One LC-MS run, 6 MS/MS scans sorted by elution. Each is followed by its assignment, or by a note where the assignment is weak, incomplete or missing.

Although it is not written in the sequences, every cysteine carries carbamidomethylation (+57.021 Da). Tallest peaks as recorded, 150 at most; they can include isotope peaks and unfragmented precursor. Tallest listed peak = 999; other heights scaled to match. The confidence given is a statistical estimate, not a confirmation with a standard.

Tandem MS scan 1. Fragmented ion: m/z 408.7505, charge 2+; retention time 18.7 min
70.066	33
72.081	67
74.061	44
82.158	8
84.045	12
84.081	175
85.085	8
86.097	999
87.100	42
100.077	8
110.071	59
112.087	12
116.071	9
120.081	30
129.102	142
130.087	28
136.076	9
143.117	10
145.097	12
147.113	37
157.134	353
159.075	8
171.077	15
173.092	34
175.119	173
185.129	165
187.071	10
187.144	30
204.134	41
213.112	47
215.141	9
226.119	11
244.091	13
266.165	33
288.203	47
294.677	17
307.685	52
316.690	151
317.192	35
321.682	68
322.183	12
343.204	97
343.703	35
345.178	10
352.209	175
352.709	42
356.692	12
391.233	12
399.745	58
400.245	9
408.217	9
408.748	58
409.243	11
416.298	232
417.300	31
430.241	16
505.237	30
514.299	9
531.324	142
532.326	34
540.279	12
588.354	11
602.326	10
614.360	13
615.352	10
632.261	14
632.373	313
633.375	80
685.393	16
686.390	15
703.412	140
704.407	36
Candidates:
* LATDKLR (very likely, 95%)
Modifications: none; Elemental formula: C35H65N11O11; Theoretical neutral mass: 815.4865 Da; Share of listed intensity explained: 81%
Fragment ions:
* 74.06 = T immonium
* 84.08 = K-NH3 immonium
* 85.09 = K-NH3 immonium iso1
* 86.10 = L/I immonium
* 87.10 = L/I immonium iso1
* 112.09 = R-NH3 immonium
* 145.10 = int. AT-CO
* 157.13 = a2
* 173.09 = int. AT
* 175.12 = y1
* 185.13 = b2
* 266.17 = y4++
* 288.20 = y2
* 307.69 = y5-H2O++
* 316.69 = y5++
* 317.19 = y5++ iso1
* 343.20 = y6-H2O++
* 343.70 = y6-H2O++ iso1
* 345.18 = int. TDK
* 352.21 = y6++
* 352.71 = y6++ iso1
* 399.75 = p-H2O++
* 400.25 = p-H2O++ iso1
* 408.75 = p++
* 416.30 = y3
* 417.30 = y3 iso1
* 514.30 = y4-NH3
* 531.32 = y4
* 532.33 = y4 iso1
* 614.36 = y5-H2O
* 615.35 = y5-NH3
* 632.37 = y5
* 633.38 = y5 iso1
* 685.39 = y6-H2O
* 686.39 = y6-H2O iso1
* 703.41 = y6

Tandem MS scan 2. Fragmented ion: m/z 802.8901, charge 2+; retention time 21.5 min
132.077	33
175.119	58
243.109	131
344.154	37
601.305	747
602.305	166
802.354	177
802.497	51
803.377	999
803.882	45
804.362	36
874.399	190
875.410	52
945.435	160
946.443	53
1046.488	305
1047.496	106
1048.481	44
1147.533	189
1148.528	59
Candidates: unknown

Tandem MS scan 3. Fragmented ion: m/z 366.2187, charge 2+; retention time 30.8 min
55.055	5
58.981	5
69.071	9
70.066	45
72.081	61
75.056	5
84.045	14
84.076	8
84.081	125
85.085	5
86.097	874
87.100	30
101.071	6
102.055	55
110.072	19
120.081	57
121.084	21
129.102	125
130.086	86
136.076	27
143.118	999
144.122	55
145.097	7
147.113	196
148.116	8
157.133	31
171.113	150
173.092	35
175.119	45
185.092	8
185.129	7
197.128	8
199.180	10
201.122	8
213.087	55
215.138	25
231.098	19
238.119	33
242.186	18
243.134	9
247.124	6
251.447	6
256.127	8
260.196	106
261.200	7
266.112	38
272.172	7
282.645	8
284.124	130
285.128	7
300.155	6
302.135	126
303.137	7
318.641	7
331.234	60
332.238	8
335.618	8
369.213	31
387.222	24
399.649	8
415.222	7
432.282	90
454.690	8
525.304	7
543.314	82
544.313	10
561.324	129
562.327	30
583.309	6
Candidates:
* VAETALK (very likely, 90%)
Modifications: none; Elemental formula: C32H58N8O11; Theoretical neutral mass: 730.4225 Da; Share of listed intensity explained: 88%
Fragment ions:
* 72.08 = V immonium
* 84.05 = E-H2O immonium
* 84.08 = K-NH3 immonium
* 85.09 = K-NH3 immonium iso1
* 86.10 = L/I immonium
* 87.10 = L/I immonium iso1
* 102.06 = E immonium
* 129.10 = y1-H2O
* 130.09 = y1-NH3
* 143.12 = a2
* 144.12 = a2 iso1
* 145.10 = int. TA-CO
* 147.11 = y1
* 148.12 = y1 iso1
* 157.13 = int. AL-CO
* 171.11 = b2
* 173.09 = int. TA
* 185.13 = int. AL
* 213.09 = int. ET-H2O
* 231.10 = int. ET
* 242.19 = y2-H2O
* 260.20 = y2
* 261.20 = y2 iso1
* 284.12 = int. AET-H2O
* 285.13 = int. AET-H2O iso1
* 300.16 = b3
* 302.14 = int. AET
* 303.14 = int. AET iso1
* 331.23 = y3
* 332.24 = y3 iso1
* 415.22 = int. ETAL
* 432.28 = y4
* 543.31 = y5-H2O
* 544.31 = y5-H2O iso1
* 561.32 = y5
* 562.33 = y5 iso1

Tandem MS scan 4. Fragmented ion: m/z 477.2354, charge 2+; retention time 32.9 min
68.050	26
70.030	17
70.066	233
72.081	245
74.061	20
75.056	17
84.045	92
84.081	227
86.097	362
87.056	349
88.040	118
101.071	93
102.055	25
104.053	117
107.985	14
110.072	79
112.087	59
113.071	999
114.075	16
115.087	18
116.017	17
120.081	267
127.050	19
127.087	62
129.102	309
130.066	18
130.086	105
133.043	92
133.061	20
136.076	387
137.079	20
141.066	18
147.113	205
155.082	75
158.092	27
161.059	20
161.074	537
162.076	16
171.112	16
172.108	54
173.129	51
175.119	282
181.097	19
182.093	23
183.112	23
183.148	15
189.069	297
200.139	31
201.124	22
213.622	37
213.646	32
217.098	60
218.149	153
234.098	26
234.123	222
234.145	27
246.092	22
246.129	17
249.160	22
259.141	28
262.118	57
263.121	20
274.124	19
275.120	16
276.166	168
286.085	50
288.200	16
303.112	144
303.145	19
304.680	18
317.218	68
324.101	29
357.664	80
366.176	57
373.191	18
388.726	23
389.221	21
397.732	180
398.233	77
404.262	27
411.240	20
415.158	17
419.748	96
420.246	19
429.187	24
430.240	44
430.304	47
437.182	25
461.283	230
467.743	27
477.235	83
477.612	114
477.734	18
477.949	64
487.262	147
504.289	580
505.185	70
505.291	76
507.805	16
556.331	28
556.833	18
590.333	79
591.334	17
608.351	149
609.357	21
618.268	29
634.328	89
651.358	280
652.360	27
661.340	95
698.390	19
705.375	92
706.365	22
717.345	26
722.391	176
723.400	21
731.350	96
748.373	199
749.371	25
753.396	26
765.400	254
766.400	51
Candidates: not identified

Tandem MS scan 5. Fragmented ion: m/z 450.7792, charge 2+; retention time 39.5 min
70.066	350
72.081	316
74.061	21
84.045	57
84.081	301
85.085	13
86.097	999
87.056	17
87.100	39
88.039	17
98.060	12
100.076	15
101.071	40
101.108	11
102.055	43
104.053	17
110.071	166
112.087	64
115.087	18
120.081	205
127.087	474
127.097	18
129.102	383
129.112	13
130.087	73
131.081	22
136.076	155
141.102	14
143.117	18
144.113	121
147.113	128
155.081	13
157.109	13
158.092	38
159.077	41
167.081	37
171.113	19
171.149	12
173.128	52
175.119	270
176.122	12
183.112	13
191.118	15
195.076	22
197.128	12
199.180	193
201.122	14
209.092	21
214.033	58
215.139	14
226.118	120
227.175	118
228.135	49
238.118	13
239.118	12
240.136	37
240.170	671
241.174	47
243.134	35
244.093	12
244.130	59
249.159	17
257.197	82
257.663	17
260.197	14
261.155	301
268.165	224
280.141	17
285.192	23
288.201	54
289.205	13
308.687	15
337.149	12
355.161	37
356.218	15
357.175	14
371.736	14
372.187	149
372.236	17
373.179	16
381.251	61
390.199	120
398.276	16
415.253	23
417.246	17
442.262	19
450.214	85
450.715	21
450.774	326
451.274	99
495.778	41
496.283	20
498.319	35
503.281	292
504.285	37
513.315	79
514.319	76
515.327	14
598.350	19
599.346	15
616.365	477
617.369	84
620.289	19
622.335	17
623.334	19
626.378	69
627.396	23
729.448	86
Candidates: no confident match

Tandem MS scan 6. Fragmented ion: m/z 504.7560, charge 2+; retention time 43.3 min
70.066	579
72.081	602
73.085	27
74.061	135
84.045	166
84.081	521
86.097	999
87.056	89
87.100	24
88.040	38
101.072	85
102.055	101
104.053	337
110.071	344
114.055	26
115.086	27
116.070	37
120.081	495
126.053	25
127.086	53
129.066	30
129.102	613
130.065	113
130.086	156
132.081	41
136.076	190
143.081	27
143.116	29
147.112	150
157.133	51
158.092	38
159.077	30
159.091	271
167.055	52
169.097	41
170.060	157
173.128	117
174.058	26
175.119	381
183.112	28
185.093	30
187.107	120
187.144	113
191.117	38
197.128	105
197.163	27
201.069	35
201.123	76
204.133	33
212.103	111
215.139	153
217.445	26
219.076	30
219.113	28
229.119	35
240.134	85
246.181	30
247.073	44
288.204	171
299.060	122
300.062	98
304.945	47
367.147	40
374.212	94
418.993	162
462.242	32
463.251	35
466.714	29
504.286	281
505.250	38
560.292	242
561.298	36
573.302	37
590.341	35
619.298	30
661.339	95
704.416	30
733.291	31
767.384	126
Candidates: no peptide assigned

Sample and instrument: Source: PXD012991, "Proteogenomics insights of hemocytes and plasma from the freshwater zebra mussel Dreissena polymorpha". Species: Dreissena polymorpha. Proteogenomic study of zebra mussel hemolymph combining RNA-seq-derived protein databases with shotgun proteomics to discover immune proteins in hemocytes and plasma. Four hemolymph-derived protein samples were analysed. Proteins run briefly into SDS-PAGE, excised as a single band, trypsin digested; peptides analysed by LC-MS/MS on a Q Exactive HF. Digestion of the proteins employed trypsin.